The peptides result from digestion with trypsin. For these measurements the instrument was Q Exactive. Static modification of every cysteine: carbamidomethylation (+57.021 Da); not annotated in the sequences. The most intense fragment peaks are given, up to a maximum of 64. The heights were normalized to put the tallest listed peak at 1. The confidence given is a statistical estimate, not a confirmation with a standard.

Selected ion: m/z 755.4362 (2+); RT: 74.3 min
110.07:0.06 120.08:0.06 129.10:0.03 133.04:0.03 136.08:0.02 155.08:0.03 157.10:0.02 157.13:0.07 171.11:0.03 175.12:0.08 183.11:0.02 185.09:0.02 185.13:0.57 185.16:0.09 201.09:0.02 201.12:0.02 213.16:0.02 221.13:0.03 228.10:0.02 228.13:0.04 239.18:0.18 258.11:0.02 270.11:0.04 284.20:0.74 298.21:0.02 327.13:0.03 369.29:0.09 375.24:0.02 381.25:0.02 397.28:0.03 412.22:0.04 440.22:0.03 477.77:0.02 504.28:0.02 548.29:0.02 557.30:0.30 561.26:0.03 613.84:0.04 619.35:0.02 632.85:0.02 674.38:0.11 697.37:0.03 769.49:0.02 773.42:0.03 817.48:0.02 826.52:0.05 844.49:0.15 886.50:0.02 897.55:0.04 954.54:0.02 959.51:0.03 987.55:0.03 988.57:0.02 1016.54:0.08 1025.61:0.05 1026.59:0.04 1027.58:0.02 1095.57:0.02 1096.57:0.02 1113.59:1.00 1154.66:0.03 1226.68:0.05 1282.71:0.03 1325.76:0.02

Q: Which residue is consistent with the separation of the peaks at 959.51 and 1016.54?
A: The interval measures 57.03 and matches glycine (G), residue mass 57.02.

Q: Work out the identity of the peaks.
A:
ion	m/z
y1 +R	175.12
y3 +VT	375.24
y6 +GIE	674.38
y8 +GI	844.49
y9 +D	959.51
y10 +G	1016.54
y11 +P	1113.59
y11^2+	557.30
y12 +I	1226.68
y12^2+	613.84
b2 +IA	185.13
b3 +V	284.20
b4 +I	397.28
y11-NH3	1096.57
y11-H2O^2+	548.29
a2	157.13
a4	369.29
internal PG	155.08
internal AV	171.11
internal VT-H2O	183.11
internal VI-CO	185.16
internal VT	201.12
internal VI	213.16
internal GIG	228.13
internal PGD	270.11
internal PGDG	327.13
internal AVIP	381.25

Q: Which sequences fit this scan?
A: IAVIPGDGIGIEVTR, probability 99%

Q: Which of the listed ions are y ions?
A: y1, y3, y6, y8, y9, y10, y11 and y12.